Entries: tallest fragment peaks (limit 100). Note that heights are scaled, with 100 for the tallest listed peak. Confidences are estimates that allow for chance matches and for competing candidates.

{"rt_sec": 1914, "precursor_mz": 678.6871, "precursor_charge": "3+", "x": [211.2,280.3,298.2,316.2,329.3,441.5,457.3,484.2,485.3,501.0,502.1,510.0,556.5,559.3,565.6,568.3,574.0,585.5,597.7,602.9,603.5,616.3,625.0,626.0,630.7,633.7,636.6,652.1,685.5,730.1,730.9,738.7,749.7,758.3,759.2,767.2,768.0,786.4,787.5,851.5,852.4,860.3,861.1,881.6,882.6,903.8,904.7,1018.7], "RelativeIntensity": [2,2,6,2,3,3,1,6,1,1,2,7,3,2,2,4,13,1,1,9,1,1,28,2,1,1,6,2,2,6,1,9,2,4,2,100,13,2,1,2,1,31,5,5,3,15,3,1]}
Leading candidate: (fo)-VTSWGQVTEHPVEVKPGR (confidence 90%)
Mods: formylation on the N-terminus; Theoretical neutral mass: 2033.0330 Da; Error: +3.2 ppm; Protein: Lipoprotein (MXAN_5683, Q1D0K2); Protein positions: 392-409; Neutral mass: 2033.039 Da; Order not shown by the fragments: Q6-V7, T8-E9, P11-E13, V14-K15, P16-R18
Peak labels:
y3 +PGR	329.3
y5 +VK	556.5
y8 +PVE	881.6
y8++	441.5
y9++ +H	510.0
y11++ +TE	625.0
y13++ +QV	738.7
y14++ +G	767.2
y15++ +W	860.3
y15+++	574.0
y16++ +S	903.8
y16+++	602.9
y17+++ +T	636.6
b5	559.3
b7 +QV	786.4
b3-H2O	298.2
b4-H2O	484.2
b4-H2O 13C	485.3
b7 13C	787.5
y8 13C	882.6

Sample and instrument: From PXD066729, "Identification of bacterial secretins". Sample details: organism: Microcoleus autumnalis (Phormidium autumnale); material: cell envelope. The protease here was trypsin. Mass spectrometer: LTQ Orbitrap Elite. Fragmentation method: CID. The fragment scans are low resolution (about ±0.5 m/z).